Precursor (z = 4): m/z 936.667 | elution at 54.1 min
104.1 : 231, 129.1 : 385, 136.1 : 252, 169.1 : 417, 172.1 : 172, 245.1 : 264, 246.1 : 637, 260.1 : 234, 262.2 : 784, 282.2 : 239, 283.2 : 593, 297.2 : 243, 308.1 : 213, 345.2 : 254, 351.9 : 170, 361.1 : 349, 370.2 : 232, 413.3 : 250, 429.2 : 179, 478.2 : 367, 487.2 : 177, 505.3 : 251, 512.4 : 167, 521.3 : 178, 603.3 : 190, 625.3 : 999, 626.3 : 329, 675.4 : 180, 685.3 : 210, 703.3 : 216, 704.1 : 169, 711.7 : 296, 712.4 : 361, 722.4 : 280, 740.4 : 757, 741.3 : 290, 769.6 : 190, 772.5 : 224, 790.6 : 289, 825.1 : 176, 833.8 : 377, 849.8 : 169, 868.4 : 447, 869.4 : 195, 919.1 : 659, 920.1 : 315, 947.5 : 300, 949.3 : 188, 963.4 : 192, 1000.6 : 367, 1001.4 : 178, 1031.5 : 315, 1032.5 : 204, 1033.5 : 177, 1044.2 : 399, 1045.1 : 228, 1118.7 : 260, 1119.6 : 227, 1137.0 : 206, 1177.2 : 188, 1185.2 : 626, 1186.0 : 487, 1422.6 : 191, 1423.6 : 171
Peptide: MNVC[Carbamidomethyl]VSKQPAIM[Oxidation]PGQSYGLEDGSC[Carbamidomethyl]SYKDFSESR
Confidence: 0.75
Also possible: M[Oxidation]NVC[Carbamidomethyl]VSKQPAIMPGQSYGLEDGSC[Carbamidomethyl]SYKDFSESR (prob. 0.25)
The site of the modification is ambiguous.
Protein match: Heterogeneous nuclear ribonucleoprotein L (Hnrnpl, Q8R081) | Neutral mass: 3742.639 Da
Fragment matches for the first candidate:
104.1 : 231 immonium M, 129.1 : 385 n/a, 136.1 : 252 immonium Y, 169.1 : 417 n/a, 172.1 : 172 n/a, 245.1 : 264 y2-17, 246.1 : 637 b2, 260.1 : 234 n/a, 262.2 : 784 y2, 282.2 : 239 n/a, 283.2 : 593 n/a, 297.2 : 243 n/a, 308.1 : 213 n/a, 345.2 : 254 b3, 351.9 : 170 n/a, 361.1 : 349 n/a, 370.2 : 232 n/a, 413.3 : 250 n/a, 429.2 : 179 n/a, 478.2 : 367 y4, 487.2 : 177 b4-18, 505.3 : 251 b4, 512.4 : 167 n/a, 521.3 : 178 n/a, 603.3 : 190 n/a, 625.3 : 999 y5, 626.3 : 329 y5 M+1, 675.4 : 180 n/a, 685.3 : 210 n/a, 703.3 : 216 n/a, 704.1 : 169 n/a, 711.7 : 296 n/a, 712.4 : 361 n/a, 722.4 : 280 y6-18, 740.4 : 757 y6, 741.3 : 290 y6 M+1, 769.6 : 190 y13(2+), 772.5 : 224 n/a, 790.6 : 289 y21(3+), 825.1 : 176 n/a, 833.8 : 377 n/a, 849.8 : 169 n/a, 868.4 : 447 y7, 869.4 : 195 y7 M+1, 919.1 : 659 y16(2+), 920.1 : 315 n/a, 947.5 : 300 b8, 949.3 : 188 n/a, 963.4 : 192 n/a, 1000.6 : 367 y17(2+), 1001.4 : 178 n/a, 1031.5 : 315 y8, 1032.5 : 204 y8 M+1, 1033.5 : 177 n/a, 1044.2 : 399 y18(2+), 1045.1 : 228 n/a, 1118.7 : 260 y9 or b30(3+), 1119.6 : 227 n/a, 1137.0 : 206 n/a, 1177.2 : 188 n/a, 1185.2 : 626 y21(2+), 1186.0 : 487 n/a, 1422.6 : 191 y12, 1423.6 : 171 y12 M+1

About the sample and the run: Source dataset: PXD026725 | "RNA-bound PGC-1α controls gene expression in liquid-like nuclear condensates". The sample under study is from Mus musculus. Cleavage enzyme: trypsin. MS2 resolution: low (0.5 m/z tolerance).